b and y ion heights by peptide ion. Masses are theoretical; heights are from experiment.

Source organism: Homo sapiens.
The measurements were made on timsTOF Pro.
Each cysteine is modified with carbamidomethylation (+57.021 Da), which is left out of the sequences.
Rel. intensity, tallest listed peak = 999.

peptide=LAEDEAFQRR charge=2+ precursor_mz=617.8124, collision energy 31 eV
314.171	589	b3
459.279	790	y3
558.241	465	b5
629.278	395	b6
677.384	689	y5
776.346	565	b7
806.427	472	y6
904.405	999	b8
921.454	612	y7
1060.506	434	b9

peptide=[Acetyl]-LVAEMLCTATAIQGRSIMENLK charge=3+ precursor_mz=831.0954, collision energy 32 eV
588.314	737	y10 2+
644.856	807	y11 2+
699.375	487	b6
766.417	781	y14 2+
872.940	999	b16 2+
1031.490	525	b9
1059.523	634	b19 2+
1132.538	371	b10
1168.592	531	y21 2+
1175.620	365	y10
1203.575	83	b11
1288.704	282	y11

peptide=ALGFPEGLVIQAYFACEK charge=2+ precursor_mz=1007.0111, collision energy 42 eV
389.218	572	b4
436.186	480	y3
507.223	625	y4
615.314	330	b6
785.419	437	b8
817.355	257	y6
884.488	257	b9
1129.535	432	y9
1228.603	999	y10